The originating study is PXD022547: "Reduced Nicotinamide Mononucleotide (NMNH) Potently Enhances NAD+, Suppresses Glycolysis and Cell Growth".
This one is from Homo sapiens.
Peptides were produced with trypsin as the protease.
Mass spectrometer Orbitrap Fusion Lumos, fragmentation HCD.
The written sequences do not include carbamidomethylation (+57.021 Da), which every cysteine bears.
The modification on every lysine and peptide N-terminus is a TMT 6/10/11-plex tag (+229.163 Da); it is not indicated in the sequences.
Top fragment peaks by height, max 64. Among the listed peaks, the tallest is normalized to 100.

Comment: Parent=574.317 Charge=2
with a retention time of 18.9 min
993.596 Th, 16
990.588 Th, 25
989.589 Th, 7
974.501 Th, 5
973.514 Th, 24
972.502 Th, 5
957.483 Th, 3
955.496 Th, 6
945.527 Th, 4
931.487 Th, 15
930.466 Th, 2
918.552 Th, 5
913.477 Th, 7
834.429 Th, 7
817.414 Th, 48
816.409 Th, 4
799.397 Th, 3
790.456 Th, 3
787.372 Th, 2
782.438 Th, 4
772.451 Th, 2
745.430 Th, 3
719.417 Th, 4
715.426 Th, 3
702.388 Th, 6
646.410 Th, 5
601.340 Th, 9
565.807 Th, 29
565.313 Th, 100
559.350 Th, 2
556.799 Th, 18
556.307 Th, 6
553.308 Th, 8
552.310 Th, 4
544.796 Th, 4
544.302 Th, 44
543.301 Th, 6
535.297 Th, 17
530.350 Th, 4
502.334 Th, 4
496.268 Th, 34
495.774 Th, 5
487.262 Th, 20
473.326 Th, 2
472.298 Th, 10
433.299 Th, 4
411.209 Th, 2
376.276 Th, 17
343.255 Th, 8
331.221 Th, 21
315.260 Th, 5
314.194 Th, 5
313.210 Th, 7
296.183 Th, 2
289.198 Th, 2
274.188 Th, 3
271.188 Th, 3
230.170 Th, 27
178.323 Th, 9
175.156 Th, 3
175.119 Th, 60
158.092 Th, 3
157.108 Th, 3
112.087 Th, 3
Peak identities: 175.12: y1, 331.22: y2, 343.26: b1, 472.30: b2, 601.34: b3, 702.39: b4, 817.41: b5, 973.51: b6, 487.26: b6²⁺, 157.11: y1-H2O, 158.09: y1-NH3, 313.21: y2-H2O, 314.19: y2-NH3, 787.37: y6-H2O, 799.40: b5-H2O, 315.26: a1, 945.53: a6, 565.31: precursor-H2O²⁺, 565.81: precursor-NH3²⁺, 112.09: imm R-NH3, 230.17: intact tag
Ranking:
- LEETDRR 95%
Molecular formula: C44[13C]4H83N14[15N]O17; Matched intensity: 54%; Cleavages seen: 6 of 6; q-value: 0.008; Source protein: Glutamine--tRNA ligase (QARS1, P47897); Protein positions: 196-202; Measured neutral mass: 1146.619 Da; Order taken from the database: none